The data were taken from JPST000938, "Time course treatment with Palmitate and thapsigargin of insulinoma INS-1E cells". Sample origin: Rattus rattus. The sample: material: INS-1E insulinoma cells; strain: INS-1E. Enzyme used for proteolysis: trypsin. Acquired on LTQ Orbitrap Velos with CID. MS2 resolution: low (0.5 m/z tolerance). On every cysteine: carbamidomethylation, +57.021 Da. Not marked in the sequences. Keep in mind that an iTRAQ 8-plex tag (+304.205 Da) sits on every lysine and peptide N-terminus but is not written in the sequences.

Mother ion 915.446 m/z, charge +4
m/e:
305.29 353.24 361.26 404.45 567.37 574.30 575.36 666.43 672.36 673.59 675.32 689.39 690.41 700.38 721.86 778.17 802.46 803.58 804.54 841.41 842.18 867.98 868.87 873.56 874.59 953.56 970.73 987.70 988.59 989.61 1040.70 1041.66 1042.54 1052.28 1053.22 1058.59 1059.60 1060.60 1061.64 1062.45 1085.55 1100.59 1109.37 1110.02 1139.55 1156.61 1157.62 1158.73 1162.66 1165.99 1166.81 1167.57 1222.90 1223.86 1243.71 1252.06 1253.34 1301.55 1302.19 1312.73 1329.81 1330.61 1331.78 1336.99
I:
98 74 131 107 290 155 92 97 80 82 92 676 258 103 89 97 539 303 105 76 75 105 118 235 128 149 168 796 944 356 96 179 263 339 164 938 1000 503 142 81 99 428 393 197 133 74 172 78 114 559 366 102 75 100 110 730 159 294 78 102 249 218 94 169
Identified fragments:
361.26: y3 +DAR
574.30: y5 +NV
689.39: y6 +D
802.46: y7 +L
873.56: y8 +A
987.70: y9 +N
1058.59: y10 +A
1157.62: y11 +V
1329.81: y13 +DG
1162.66: y21^2+
404.45: b1 +V
673.59: b4 +GPD
1059.60: b7 +TER
1052.28: b15^2+
1109.37: b16^2+ +N
1165.99: b17^2+ +L
1222.90: b18^2+ +D
1252.06: b19^2+ +G
1301.55: b20^2+ +V
1336.99: b21^2+ +A
672.36: y6-NH3
1041.66: b7-H2O
1156.61: b17-H2O^2+
690.41: y6 isotope
803.58: y7 isotope
874.59: y8 isotope
1060.60: b7 isotope
1158.73: y11 isotope
1330.61: y13 isotope
Hits:
#1 VGPDTERIYDDDFFQNLDGVANALDNVDAR [99%]
Modifications: only the fixed ones
Elemental formula: C151[13C]7H240N43[15N]O56
Calculated monoisotopic mass: 3657.7490 Da
Intensity explained: 62%
Bond coverage: 16 of 29
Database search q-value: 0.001
Protein: Ubiquitin-like modifier-activating enzyme 1 (Uba1, Q5U300)
Measured neutral mass: 3657.755 Da
Order taken from the database: G2-D4, T5-R7, I8-Y9, D10-Q15, N26-V27, D28-R30